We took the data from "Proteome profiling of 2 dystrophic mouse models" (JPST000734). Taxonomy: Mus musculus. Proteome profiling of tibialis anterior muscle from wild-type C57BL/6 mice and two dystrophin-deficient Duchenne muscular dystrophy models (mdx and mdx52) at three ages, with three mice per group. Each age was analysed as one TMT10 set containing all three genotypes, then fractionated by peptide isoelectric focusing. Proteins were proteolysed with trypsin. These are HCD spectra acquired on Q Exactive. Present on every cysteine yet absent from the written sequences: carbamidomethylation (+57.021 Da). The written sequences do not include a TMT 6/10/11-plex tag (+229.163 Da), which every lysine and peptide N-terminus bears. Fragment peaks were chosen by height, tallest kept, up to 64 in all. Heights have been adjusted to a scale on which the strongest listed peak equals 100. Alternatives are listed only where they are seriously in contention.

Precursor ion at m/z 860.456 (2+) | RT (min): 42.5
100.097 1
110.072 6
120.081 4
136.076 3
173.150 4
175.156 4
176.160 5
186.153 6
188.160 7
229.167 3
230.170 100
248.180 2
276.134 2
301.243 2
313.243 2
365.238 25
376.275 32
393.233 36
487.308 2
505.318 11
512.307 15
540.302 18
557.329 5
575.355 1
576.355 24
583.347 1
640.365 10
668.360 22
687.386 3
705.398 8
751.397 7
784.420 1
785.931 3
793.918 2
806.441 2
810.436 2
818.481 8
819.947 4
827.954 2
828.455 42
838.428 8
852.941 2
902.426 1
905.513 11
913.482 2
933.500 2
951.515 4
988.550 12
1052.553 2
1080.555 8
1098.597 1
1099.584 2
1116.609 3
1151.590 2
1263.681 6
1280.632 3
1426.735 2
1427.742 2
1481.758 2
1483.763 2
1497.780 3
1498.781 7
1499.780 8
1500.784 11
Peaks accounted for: 376.275 y1 | 505.318 y2 | 576.355 y3 | 705.398 y4 | 818.481 y5 | 905.513 y6 | 1052.553 y7 | 393.233 b1 | 540.302 b2 | 668.360 b3 | 902.426 b5 | 487.308 y2-H2O | 687.386 y4-H2O | 988.550 y7-CH4SO | 1116.609 y8-CH4SO | 1263.681 y9-CH4SO | 751.397 b4-CH4SO | 838.428 b5-CH4SO | 951.515 b6-CH4SO | 1080.555 b7-CH4SO | 1151.590 b8-CH4SO | 1280.632 b9-CH4SO | 365.238 a1 | 512.307 a2 | 640.365 a3 | 828.455 precursor-CH4SO++ | 276.134 internal FQ | 120.081 imm(F) | 136.076 imm(Y) | 230.170 cleaved tag
Best match: YFQM[Oxidation]SLEAEK
Chance of being right: 0.99
Next best: none found
PTMs: oxidation on M4
Calculated mass: 1718.8955 Da
Intensity explained: 80%
Source protein: Laminin subunit beta-1 (Lamb1, P02469)
Measured neutral mass: 1718.897 Da
Order taken from the database: none